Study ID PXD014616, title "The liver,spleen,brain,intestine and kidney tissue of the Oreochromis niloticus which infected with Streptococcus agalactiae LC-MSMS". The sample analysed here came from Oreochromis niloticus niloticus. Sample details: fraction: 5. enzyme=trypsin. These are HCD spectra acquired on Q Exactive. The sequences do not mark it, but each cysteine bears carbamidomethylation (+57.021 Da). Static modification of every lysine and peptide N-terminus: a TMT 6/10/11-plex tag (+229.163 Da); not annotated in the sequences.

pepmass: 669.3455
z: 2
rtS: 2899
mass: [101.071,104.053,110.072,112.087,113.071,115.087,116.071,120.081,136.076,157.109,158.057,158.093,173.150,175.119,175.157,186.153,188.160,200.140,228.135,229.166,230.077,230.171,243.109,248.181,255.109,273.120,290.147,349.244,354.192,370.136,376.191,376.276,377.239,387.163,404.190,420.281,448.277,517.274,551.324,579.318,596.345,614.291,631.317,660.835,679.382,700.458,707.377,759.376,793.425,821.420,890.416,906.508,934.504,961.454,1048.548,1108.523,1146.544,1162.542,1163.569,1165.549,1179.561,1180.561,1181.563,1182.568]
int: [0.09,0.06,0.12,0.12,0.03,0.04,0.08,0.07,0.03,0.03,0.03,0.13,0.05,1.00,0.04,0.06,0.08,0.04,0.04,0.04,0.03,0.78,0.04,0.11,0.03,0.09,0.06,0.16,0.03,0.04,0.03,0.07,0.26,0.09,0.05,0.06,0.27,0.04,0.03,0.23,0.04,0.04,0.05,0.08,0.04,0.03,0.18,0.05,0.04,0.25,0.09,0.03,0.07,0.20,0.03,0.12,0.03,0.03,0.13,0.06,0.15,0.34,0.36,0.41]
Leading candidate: FAMQNLNDR (confidence 99%)
Modified residues: only the fixed ones
Elemental formula: C54[13C]4H93N16[15N]O17S
Theoretical neutral mass: 1336.6761 Da
Explained intensity: 68%
Bond coverage: 8 of 8
Source protein: Keratin 18a, tandem duplicate 1 (krt18a.1, I3JRH6)
Location: 103-111
Observed mass: 1336.676 Da
Fragment annotation: 175.119 y1 | 290.147 y2 | 404.190 y3 | 517.274 y4 | 631.317 y5 | 759.376 y6 | 890.416 y7 | 961.454 y8 | 377.239 b1 | 448.277 b2 | 579.318 b3 | 707.377 b4 | 821.420 b5 | 934.504 b6 | 1048.548 b7 | 1163.569 b8 | 157.109 y1-H2O | 158.093 y1-NH3 | 273.120 y2-NH3 | 387.163 y3-NH3 | 614.291 y5-NH3 | 1146.544 b8-NH3 | 349.244 a1 | 420.281 a2 | 551.324 a3 | 679.382 a4 | 793.425 a5 | 906.508 a6 | 660.835 prec-NH3^2+ | 200.140 NL-CO internal | 228.135 NL internal | 230.077 ND internal | 243.109 QN internal | 101.071 imm Q | 104.053 imm M | 112.087 imm R-NH3 | 120.081 imm F | 230.171 whole tag